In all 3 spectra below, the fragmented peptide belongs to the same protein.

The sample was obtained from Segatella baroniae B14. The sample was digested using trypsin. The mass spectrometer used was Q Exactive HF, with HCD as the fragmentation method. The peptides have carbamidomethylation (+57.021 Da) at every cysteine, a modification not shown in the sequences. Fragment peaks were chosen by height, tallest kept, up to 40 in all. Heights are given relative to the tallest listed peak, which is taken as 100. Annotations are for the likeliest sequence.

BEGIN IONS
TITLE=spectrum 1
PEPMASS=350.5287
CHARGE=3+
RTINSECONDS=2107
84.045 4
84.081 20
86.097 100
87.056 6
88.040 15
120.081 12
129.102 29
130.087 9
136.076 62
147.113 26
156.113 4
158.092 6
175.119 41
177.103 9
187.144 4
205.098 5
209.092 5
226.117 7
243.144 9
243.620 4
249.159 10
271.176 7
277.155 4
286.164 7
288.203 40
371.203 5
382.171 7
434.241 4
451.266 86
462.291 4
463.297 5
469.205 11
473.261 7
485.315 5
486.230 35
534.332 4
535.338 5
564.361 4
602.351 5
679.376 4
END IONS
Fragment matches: 175.12 = y1+ | 288.20 = y2+ | 451.27 = y3+ | 679.38 = y5+ | 243.14 = b2+ | 371.20 = b3+ | 486.23 = b4+ | 243.62 = b4++ | 158.09 = y1-NH3+ | 271.18 = y2-NH3+ | 434.24 = y3-NH3+ | 226.12 = b2-NH3+ | 177.10 = b3-H2O++ | 469.21 = b4-NH3+ | 87.06 = a1+ | 249.16 = int. IY-CO | 277.16 = int. IY | 84.05 = immonium Q-NH3 | 84.08 = immonium K-NH3 | 86.10 = immonium L/I | 88.04 = immonium D | 136.08 = immonium Y
Potential peptides:
1. NKQDIYLR - 0.99

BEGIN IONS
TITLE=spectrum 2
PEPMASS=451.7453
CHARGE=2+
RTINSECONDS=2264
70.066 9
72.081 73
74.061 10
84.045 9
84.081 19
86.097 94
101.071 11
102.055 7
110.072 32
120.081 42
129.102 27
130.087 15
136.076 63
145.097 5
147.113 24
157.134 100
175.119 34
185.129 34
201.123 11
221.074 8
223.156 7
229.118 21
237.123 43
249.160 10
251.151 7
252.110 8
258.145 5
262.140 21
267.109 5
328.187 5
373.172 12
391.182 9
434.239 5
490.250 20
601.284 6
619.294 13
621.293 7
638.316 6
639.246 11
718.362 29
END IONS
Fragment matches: 147.11 = y1+ | 262.14 = y2+ | 391.18 = y3+ | 490.25 = y4+ | 619.29 = y5+ | 718.36 = y6+ | 185.13 = b2+ | 129.10 = y1-H2O+ | 130.09 = y1-NH3+ | 373.17 = y3-H2O+ | 601.28 = y5-H2O+ | 157.13 = a2+ | 201.12 = int. VE-CO | 229.12 = int. VE | 328.19 = int. VEV | 72.08 = immonium V | 84.05 = immonium E-H2O | 84.08 = immonium K-NH3 | 86.10 = immonium L/I | 102.06 = immonium E
Potential peptides:
1. AIVEVEDK - 0.99

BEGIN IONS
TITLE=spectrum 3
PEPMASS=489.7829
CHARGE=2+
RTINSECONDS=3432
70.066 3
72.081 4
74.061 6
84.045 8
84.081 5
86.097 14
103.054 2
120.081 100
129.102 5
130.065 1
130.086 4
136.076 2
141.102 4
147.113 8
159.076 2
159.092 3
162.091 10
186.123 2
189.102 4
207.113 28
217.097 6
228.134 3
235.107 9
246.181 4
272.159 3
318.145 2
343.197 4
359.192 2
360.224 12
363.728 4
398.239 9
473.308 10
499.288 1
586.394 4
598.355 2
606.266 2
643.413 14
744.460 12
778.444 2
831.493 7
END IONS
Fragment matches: 147.11 = y1+ | 246.18 = y2+ | 360.22 = y3+ | 473.31 = y4+ | 586.39 = y5+ | 643.41 = y6+ | 744.46 = y7+ | 831.49 = y8+ | 235.11 = b2+ | 129.10 = y1-H2O+ | 130.09 = y1-NH3+ | 343.20 = y3-NH3+ | 363.73 = y7-H2O++ | 217.10 = b2-H2O+ | 318.15 = b3-H2O+ | 207.11 = a2+ | 159.08 = int. TG | 228.13 = int. IN | 272.16 = int. TGL | 359.19 = int. STGL | 398.24 = int. GLIN | 72.08 = immonium V | 74.06 = immonium T | 84.08 = immonium K-NH3 | 86.10 = immonium L/I | 120.08 = immonium F
Potential peptides:
1. FSTGLINVK - 0.99

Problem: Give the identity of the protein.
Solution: Uncharacterized protein (PBR_2004, D8DWH1).

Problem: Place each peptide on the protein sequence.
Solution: NKQDIYLR (126-133), AIVEVEDK (245-252), FSTGLINVK (293-301).

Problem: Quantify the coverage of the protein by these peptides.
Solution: 25 of its 408 residues (6%).